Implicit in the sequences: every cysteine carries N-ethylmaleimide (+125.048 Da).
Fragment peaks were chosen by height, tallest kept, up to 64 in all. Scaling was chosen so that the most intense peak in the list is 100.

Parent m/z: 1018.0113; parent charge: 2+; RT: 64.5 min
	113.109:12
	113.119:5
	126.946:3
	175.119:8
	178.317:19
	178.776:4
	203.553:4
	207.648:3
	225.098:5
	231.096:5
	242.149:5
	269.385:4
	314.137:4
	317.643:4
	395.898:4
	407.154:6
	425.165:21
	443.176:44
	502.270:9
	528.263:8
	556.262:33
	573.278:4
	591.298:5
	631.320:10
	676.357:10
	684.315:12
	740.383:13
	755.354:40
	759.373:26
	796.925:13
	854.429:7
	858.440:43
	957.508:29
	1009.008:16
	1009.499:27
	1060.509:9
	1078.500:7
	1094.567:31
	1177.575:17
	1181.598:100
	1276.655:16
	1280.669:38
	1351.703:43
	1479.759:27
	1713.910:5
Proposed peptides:
1) (pyro)-QTTEIQAVSHVVQENNVR (0.99)
PTMs: cyclisation to pyroglutamate on the N-terminus; Molecular formula: C85H139N27O31; Calculated monoisotopic mass: 2034.0130 Da; Precursor error: -2.4 ppm; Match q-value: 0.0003
Peaks accounted for:
	113.109:12 (none)
	113.119:5 (none)
	126.946:3 (none)
	175.119:8 (y1+)
	178.317:19 (none)
	178.776:4 (none)
	203.553:4 (none)
	207.648:3 (none)
	225.098:5 (SH internal)
	231.096:5 (TE internal)
	242.149:5 (IQ internal)
	269.385:4 (none)
	314.137:4 (b3+)
	317.643:4 (none)
	395.898:4 (none)
	407.154:6 (none)
	425.165:21 (b4-H2O+)
	443.176:44 (b4+)
	502.270:9 (y4+)
	528.263:8 (a5+)
	556.262:33 (b5+)
	573.278:4 (none)
	591.298:5 (y10++)
	631.320:10 (y5+)
	676.357:10 (y12++)
	684.315:12 (b6+)
	740.383:13 (y13++)
	755.354:40 (b7+)
	759.373:26 (y6+)
	796.925:13 (y14++)
	854.429:7 (b8+)
	858.440:43 (y7+)
	957.508:29 (y8+)
	1009.008:16 (p-H2O++)
	1009.499:27 (p-NH3++)
	1060.509:9 (b10-H2O+)
	1078.500:7 (b10+)
	1094.567:31 (y9+)
	1177.575:17 (b11+)
	1181.598:100 (y10+)
	1276.655:16 (b12+)
	1280.669:38 (y11+)
	1351.703:43 (y12+)
	1479.759:27 (y13+)
	1713.910:5 (none)

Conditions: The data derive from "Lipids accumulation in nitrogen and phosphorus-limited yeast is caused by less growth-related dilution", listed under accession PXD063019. The study covers Yarrowia lipolytica and Rhodotorula toruloides. Recorded for this sample: strain: IFO0880; material: cells; method: label-free data-dependent acquisition, Orbitrap Fusion Lumos. Enzyme used for proteolysis: trypsin. Ion dissociation was performed by HCD.